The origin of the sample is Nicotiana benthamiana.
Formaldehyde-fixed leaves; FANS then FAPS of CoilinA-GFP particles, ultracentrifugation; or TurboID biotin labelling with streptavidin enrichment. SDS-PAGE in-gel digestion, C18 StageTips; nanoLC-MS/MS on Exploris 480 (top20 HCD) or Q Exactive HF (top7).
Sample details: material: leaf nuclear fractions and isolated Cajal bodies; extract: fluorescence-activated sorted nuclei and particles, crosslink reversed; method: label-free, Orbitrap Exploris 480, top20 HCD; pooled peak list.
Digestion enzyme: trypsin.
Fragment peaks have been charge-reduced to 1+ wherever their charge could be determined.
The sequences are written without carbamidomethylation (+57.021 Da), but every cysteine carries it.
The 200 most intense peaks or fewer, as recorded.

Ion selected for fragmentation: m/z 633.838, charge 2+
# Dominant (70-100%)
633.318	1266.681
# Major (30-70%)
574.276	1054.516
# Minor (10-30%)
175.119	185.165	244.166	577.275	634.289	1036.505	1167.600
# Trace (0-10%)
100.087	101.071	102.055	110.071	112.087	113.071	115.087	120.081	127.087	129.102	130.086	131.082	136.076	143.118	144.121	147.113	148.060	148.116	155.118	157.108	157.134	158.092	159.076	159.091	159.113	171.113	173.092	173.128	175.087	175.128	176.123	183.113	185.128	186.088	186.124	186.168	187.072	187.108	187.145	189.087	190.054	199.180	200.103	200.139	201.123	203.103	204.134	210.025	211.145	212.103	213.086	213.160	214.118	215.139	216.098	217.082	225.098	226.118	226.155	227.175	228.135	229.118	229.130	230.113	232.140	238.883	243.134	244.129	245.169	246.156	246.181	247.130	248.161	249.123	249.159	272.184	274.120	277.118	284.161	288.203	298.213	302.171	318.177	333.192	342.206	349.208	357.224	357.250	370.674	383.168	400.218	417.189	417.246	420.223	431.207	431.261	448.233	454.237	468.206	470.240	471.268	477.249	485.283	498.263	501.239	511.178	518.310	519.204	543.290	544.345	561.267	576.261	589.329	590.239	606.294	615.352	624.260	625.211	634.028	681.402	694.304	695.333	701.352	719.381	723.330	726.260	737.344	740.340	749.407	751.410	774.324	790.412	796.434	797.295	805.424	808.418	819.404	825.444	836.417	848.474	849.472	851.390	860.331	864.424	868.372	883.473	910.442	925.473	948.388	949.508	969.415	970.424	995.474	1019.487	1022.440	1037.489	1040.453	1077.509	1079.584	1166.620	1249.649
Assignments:
- 147.113: y_1 +K
- 204.134: y_2 +G
- 318.177: y_3 +N
- 431.261: y_4 +I
- 544.345: y_5 +I
- 681.402: y_6 +H
- 796.434: y_7 +D
- 925.473: y_8 +E
- 1054.516: y_9 +E
- 1167.600: y_10 +I
- 213.160: b_2 +VI
- 342.206: b_3 +E
- 723.330: b_6 +EDH
- 836.417: b_7 +I
- 129.102: y_1-H2O
- 130.086: y_1-NH3
- 186.124: y_2-H2O
- 187.108: y_2-NH3
- 454.237: y_8-H2O^2
- 1036.505: y_9-H2O
- 1037.489: y_9-NH3
- 185.165: a_2
- 695.333: a_6
- 808.418: a_7
- 511.178: int EEDH
- 102.055: immonium E
- 110.071: immonium H
- 148.116: y_1 isotope
- 186.168: a_2 isotope
Likeliest peptide: VIEEDHIINGK
Est. probability: 99%
Modified residues: none | Elemental formula: C55H91N15O19 | Calculated mass: 1265.6616 Da | Bond coverage: 10 of 10 | Stretches of unproven order: none